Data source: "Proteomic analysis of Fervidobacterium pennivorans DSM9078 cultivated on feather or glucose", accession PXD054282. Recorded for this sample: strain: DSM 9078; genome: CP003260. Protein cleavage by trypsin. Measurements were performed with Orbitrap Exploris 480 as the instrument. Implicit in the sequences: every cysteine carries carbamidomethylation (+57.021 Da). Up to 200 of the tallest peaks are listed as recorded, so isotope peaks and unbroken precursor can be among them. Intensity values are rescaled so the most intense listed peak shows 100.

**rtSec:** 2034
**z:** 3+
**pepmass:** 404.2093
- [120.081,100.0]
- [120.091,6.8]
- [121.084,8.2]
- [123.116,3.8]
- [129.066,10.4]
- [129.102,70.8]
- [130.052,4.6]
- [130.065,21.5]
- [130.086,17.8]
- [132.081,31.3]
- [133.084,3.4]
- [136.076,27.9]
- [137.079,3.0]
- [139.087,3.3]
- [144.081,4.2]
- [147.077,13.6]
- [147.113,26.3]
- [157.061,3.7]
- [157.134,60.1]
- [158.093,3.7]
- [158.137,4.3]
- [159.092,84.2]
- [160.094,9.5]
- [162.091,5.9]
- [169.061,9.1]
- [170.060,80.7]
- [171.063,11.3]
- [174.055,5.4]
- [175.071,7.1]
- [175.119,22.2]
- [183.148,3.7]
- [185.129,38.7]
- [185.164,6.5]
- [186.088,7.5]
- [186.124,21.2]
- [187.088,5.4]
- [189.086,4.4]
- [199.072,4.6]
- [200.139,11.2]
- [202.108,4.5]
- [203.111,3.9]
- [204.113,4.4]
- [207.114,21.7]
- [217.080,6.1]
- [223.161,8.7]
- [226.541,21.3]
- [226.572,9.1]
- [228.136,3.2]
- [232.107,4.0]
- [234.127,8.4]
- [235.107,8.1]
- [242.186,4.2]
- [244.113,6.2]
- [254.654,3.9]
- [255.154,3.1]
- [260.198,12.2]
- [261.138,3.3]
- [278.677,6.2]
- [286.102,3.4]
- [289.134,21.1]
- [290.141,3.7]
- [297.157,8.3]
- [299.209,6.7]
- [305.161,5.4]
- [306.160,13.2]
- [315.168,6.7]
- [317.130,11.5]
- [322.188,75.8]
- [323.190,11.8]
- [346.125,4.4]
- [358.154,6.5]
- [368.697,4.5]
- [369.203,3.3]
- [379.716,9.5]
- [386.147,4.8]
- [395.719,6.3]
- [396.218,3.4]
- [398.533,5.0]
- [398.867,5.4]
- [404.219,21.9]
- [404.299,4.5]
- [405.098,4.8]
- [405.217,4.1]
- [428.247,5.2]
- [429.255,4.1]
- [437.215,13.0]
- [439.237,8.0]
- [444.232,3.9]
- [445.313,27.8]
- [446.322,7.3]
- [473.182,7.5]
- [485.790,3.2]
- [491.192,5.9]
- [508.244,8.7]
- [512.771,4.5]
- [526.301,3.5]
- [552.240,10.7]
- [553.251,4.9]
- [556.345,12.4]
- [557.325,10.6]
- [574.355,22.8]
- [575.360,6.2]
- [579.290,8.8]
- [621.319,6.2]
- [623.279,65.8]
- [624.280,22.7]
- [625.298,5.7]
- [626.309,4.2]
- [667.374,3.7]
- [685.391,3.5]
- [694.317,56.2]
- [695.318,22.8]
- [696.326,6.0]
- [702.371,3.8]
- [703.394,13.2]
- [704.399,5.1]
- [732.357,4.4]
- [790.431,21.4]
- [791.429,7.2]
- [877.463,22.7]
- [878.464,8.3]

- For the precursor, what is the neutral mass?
  Take the m/z, subtract 1.00728, multiply what remains by 3, and you get 1209.606 Da.

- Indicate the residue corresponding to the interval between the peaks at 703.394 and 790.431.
  The gap equals 87.037 and corresponds to serine (S), which has a residue mass of 87.032.

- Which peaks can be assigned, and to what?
  y1 at 147.113, y2 at 260.198, y4 at 445.313, y4 2+ at 223.161, y5 at 574.355, y6 at 703.394, y7 at 790.431, y7 2+ at 395.719, y8 at 877.463, y8 2+ at 439.237, y9 2+ at 512.771, y1-H2O at 129.102, y1-NH3 at 130.086, y2-H2O at 242.186, y5-H2O at 556.345, y5-NH3 at 557.325, y5-H2O 2+ at 278.677, y6-H2O at 685.391, a2 at 306.160, prec-NH3 3+ at 398.533, int. EGK-H2O at 297.157, int. GKI at 299.209, int. EGK at 315.168, int. SEE at 346.125, int. EGKI at 428.247, immonium F at 120.081, immonium W at 159.092, immonium F 13C at 121.084, immonium W 13C at 160.094, y7 2+ 13C at 396.218, prec-NH3 3+ 13C at 398.867, y5 13C at 575.360, y6 13C at 704.399, y7 13C at 791.429, y8 13C at 878.464

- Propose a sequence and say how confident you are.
    WFSSEEGKIK, probability 0.99
Another precursor seems to contribute: LAADDFR [z=2] - y1 at 175.119, b2 at 185.129, y2 at 322.188, y3 at 437.215, y4 at 552.240, y5 at 623.279, y6 at 694.317